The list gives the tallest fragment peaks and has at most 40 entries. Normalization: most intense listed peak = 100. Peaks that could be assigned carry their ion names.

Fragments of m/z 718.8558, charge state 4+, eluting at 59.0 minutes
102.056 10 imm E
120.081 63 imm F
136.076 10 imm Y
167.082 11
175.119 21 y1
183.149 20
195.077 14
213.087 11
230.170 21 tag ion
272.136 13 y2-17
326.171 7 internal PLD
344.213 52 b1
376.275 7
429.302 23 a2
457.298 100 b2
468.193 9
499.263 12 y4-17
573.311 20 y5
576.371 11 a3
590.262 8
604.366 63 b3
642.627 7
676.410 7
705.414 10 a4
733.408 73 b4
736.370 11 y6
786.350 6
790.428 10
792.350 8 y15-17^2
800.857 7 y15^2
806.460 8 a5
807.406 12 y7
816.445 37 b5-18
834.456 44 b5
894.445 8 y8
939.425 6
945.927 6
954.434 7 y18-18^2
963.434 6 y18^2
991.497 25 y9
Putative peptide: [+229.1629]-NLFETLPLDSIGQGEPSAYGNINR + a calcium ion in place of two protons (+37.947 Da) (site open)
Probability correct: 0.90
Other contenders: none
Taxon: Mus musculus | Precursor neutral mass: 2871.394 Da

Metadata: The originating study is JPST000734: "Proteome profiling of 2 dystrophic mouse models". The sample comes from Mus musculus. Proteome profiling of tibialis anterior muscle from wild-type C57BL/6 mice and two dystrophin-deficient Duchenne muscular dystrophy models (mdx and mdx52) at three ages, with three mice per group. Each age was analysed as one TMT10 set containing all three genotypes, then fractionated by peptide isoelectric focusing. Experimental condition: strain: C57BL/6 background; material: tibialis anterior muscle; health: mixed: healthy and Duchenne muscular dystrophy models; time: 16 weeks of age; multiplexed genotypes: wild type, mdx, mdx52 (3 mice each); fraction: IEF fraction 24. Proteolysis: trypsin. Instrument: Q Exactive; fragmentation: HCD.